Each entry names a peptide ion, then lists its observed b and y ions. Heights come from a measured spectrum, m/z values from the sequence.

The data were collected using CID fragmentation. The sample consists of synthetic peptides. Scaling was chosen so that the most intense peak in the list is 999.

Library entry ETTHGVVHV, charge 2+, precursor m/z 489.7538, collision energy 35
-----
255.145: 180 = y2
255.655: 20 = y5(2+)
324.185: 80 = y6(2+)
354.214: 80 = y3
374.709: 200 = y7(2+)
425.233: 90 = y8(2+)
431.214: 999 = b8(2+)
453.282: 40 = y4
469.204: 70 = b4
510.303: 230 = y5
526.226: 10 = b5
625.294: 50 = b6
647.362: 90 = y6
724.362: 140 = b7
748.410: 50 = y7
861.421: 20 = b8
-----

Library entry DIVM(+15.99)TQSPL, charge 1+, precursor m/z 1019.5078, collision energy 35
-----
475.222: 60 = b4
545.293: 40 = y5
576.270: 60 = b5
692.328: 90 = y6
704.328: 120 = b6
791.360: 999 = b7
904.481: 30 = y8
-----

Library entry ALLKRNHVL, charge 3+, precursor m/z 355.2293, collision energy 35
-----
132.102: 50 = y1
185.128: 80 = b2
231.170: 40 = y2
383.738: 70 = y6(2+)
417.259: 420 = b7(2+)
440.280: 999 = y7(2+)
466.793: 779 = b8(2+)
496.822: 150 = y8(2+)
-----

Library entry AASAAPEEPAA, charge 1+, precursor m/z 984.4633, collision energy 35
-----
301.151: 10 = b4
372.188: 20 = b5
387.187: 10 = y4
469.241: 30 = b6
516.230: 30 = y5
598.283: 40 = b7
613.283: 999 = y6
684.320: 250 = y7
727.326: 779 = b8
755.357: 70 = y8
824.378: 40 = b9
842.389: 90 = y9
895.416: 230 = b10
913.426: 10 = y10
-----

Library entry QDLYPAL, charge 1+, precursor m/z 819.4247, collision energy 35
-----
244.093: 40 = b2
300.192: 330 = y3
357.177: 340 = b3
463.255: 160 = y4
520.240: 999 = b4
576.339: 30 = y5
617.293: 80 = b5
688.330: 549 = b6
691.366: 10 = y6
-----